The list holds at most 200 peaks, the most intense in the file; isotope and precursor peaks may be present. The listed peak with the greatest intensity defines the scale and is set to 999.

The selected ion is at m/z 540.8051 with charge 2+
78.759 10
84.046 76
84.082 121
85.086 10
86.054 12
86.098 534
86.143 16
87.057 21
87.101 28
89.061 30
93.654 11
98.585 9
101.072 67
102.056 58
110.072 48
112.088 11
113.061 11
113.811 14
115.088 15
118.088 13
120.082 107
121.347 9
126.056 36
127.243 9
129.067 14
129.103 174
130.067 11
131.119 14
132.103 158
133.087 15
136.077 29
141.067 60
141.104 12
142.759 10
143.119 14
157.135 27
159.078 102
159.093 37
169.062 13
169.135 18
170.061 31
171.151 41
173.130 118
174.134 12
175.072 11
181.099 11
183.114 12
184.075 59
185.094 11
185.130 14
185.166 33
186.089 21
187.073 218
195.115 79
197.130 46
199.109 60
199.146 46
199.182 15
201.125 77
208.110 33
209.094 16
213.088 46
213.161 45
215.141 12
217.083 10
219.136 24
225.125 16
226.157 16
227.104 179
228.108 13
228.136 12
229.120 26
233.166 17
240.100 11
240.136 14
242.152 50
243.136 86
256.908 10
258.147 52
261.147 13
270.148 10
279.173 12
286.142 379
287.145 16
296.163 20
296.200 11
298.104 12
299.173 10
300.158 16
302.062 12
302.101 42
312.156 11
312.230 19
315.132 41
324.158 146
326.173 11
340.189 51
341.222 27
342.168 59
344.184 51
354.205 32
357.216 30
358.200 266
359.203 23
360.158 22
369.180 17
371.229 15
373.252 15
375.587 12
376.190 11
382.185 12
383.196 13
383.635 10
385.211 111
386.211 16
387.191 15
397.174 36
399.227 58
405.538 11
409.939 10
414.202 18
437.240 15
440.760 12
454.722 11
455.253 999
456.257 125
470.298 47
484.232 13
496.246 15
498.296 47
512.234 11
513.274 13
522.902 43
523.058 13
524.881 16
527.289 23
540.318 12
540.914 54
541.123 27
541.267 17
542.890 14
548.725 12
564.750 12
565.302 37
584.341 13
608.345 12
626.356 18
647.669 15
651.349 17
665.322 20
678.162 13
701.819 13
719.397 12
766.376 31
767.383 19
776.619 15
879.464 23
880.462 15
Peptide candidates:
1. GEVVLQPPEL | 0.99
PTMs: none | Formula: C49H81N11O16 | Calculated monoisotopic mass: 1079.5863 Da | Precursor mass error: +8.7 ppm | Matched intensity: 62% | Bonds covered: 8 of 9 | Source protein: Coiled-coil domain-containing protein 137 (CCDC137, Q6PK04) | Location: 199-208 | Precursor neutral mass: 1079.596 Da | Order not fixed by the main ion series: G1-E2
Marked peaks: 455.253 y4+, 86.098 imm. L/I, 286.142 b3+, 358.200 y3+, 187.073 b2+, 227.104 int. PE, 132.103 y1+, 324.158 int. PPE, 456.257 y4+ isotope, 385.211 b4+, 159.078 a2+, 243.136 y2-H2O+, 195.115 int. PP, 201.125 int. EV-CO, 84.046 imm. E-H2O, 101.072 imm. Q, 199.109 int. PE-CO, 102.056 imm. E, 258.147 a3+, 340.189 y3-H2O+, 242.152 int. LQ, 470.298 a5+, 498.296 b5+, 199.146 int. VV, 213.161 int. VL, 171.151 int. VV-CO, 565.302 y5-H2O+, 185.166 int. VL-CO, 357.216 a4+, 87.101 imm. L/I isotope, 341.222 int. VLQ, 229.120 int. EV, 359.203 y3+ isotope, 312.230 int. VVL, 626.356 b6+, 209.094 int. PE-H2O, 287.145 b3+ isotope, 386.211 b4+ isotope, 437.240 y4-H2O+, 169.062 b2-H2O+, 261.147 y2+, 228.108 int. PE isotope, 608.345 b6-H2O+

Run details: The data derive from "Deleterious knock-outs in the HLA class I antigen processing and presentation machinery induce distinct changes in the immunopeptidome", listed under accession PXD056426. Sample: Homo sapiens. The study examines how knocking out single genes of the HLA class I antigen processing and presentation machinery (B2M, TAP1, TAP2, TAPBP, IRF2, PDIA3, ERAP1, GANAB, SPPL3, CANX, CALR) in isogenic HAP1 cells changes the presented immunopeptidome compared with wild type cells. Three biological replicates per clone were immunoprecipitated for HLA-I peptides and measured by DDA and DIA, alongside shotgun proteomics. Recorded for this sample: strain: HAP1; material: cultured cells; extract: HLA class I immunopeptides (W6/32 immunoprecipitation). The experiment did not involve protease digestion of the sample. Fragmentation was carried out by HCD, with Q Exactive HF as the instrument.